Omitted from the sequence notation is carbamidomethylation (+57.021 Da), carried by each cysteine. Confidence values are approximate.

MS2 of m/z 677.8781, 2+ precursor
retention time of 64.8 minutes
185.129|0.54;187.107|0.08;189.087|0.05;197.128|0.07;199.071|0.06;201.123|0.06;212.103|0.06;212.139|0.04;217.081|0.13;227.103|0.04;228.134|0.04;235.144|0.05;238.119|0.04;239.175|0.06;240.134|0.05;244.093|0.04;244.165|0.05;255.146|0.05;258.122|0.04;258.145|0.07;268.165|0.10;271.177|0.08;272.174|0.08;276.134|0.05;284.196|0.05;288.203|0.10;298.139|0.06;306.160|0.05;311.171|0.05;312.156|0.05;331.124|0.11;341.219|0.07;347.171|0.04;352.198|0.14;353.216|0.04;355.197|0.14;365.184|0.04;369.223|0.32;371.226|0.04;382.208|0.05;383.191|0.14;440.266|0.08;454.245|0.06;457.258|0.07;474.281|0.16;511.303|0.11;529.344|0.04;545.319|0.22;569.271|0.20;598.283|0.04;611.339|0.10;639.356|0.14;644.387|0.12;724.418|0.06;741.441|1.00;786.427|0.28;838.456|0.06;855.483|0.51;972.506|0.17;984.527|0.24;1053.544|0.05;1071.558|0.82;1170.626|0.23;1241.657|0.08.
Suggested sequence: LAVSENPVAWLR
P(correct): 0.99
Modifications: none
Monoisotopic mass: 1353.7405 Da
Mass error: +0.9 ppm
Share of listed intensity explained: 67%
Bonds covered: 10 of 11
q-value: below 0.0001
Taxon: Leishmania mexicana
Neutral mass: 1353.742 Da
Peaks accounted for:
185.129|0.54 b(2);187.107|0.08 int VS;189.087|0.05 int SE-CO;197.128|0.07 int PV;199.071|0.06 int SE-H2O;201.123|0.06 ?;212.103|0.06 int NP;212.139|0.04 ?;217.081|0.13 int SE;227.103|0.04 ?;228.134|0.04 ?;235.144|0.05 ?;238.119|0.04 ?;239.175|0.06 ?;240.134|0.05 int AVS-H2O;244.093|0.04 int EN;244.165|0.05 ?;255.146|0.05 ?;258.122|0.04 int AW;258.145|0.07 int AVS;268.165|0.10 int PVA;271.177|0.08 y(2)-NH3;272.174|0.08 ?;276.134|0.05 ?;284.196|0.05 b(3);288.203|0.10 y(2);298.139|0.06 ?;306.160|0.05 ?;311.171|0.05 int NPV;312.156|0.05 ?;331.124|0.11 int SEN;341.219|0.07 ?;347.171|0.04 ?;352.198|0.14 ?;353.216|0.04 b(4)-H2O;355.197|0.14 ?;365.184|0.04 ?;369.223|0.32 ?;371.226|0.04 b(4);382.208|0.05 int NPVA;383.191|0.14 ?;440.266|0.08 ?;454.245|0.06 int PVAW;457.258|0.07 y(3)-NH3;474.281|0.16 y(3);511.303|0.11 ?;529.344|0.04 ?;545.319|0.22 y(4);569.271|0.20 ?;598.283|0.04 ?;611.339|0.10 ?;639.356|0.14 ?;644.387|0.12 y(5);724.418|0.06 y(6)-NH3;741.441|1.00 y(6);786.427|0.28 ?;838.456|0.06 y(7)-NH3;855.483|0.51 y(7);972.506|0.17 ?;984.527|0.24 y(8);1053.544|0.05 y(9)-H2O;1071.558|0.82 y(9);1170.626|0.23 y(10);1241.657|0.08 y(11).

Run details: The sample was taken from Leishmania mexicana MHOM/GT/2001/U1103. Sample details: strain: MHOM/GT/2001/U1103 Cas9 T7; material: flagellar skeletons (axonemes) of promastigotes; genotype: parental (Cas9 T7); extract: detergent- and salt-insoluble flagellar skeleton fraction. The protease used was trypsin. Recorded with HCD fragmentation (instrument: Q Exactive).